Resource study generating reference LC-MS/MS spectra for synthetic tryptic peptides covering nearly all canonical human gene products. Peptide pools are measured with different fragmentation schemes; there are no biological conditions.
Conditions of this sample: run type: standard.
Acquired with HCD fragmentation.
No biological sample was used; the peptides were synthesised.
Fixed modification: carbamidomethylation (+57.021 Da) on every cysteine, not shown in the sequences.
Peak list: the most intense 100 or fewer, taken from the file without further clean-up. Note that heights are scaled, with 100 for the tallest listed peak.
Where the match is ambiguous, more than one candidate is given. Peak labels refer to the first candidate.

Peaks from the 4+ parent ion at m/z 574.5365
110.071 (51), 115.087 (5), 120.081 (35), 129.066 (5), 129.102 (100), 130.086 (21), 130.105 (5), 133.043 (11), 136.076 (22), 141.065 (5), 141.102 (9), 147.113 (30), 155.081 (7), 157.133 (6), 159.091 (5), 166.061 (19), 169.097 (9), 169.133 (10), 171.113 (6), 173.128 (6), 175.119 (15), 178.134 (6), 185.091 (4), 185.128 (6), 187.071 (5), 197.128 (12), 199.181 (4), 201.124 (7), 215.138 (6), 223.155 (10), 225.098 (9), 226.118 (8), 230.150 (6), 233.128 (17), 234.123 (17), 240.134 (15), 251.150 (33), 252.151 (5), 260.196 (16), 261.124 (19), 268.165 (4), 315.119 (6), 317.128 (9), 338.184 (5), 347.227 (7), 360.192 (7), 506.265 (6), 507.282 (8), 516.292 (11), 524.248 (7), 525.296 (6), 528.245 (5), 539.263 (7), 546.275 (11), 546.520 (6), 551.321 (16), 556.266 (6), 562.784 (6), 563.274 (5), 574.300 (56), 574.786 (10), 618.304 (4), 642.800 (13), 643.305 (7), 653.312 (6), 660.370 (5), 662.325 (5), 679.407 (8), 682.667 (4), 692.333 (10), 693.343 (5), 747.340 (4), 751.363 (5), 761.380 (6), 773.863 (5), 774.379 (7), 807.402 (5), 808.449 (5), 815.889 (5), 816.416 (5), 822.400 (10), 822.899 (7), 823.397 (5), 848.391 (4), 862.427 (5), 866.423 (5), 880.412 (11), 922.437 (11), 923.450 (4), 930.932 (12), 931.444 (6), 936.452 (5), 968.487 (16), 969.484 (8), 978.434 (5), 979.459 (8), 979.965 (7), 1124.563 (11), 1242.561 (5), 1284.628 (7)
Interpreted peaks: imm. H 110.071 | imm. F 120.081 | y1-H2O 129.102 | y1-NH3 130.086 | y1-H2O isotope 130.105 | imm. C(cam) 133.043 | imm. Y 136.076 | y1 147.113 | a2 223.155 | b2 251.150 | b2 isotope 252.151 | y2 260.196 | internal VCG 317.128 | b3 338.184 | y3 347.227 | internal PYV 360.192 | b9++ 506.265 | b5 524.248 | y5 551.321 | y10++ 562.784 | y11++ 642.800 | y11++ isotope 643.305 | y17+++ 653.312 | y6 679.407 | y12++ 692.333 | y13++ 773.863 | y7 808.449 | y14++ 822.400 | y14++ isotope 822.899 | y14++ 2nd isotope 823.397 | y8 968.487 | y8 isotope 969.484 | y17++ 979.459 | y17++ isotope 979.965 | y10 1124.563 | y11 1284.628
Assignment: IHSGEKPYVCGVCEKGFSLK (99%)
Formula: C101H159N27O30S2
Mass error: -0.8 ppm
Explained intensity: 51%
Cleavages seen: 15 of 19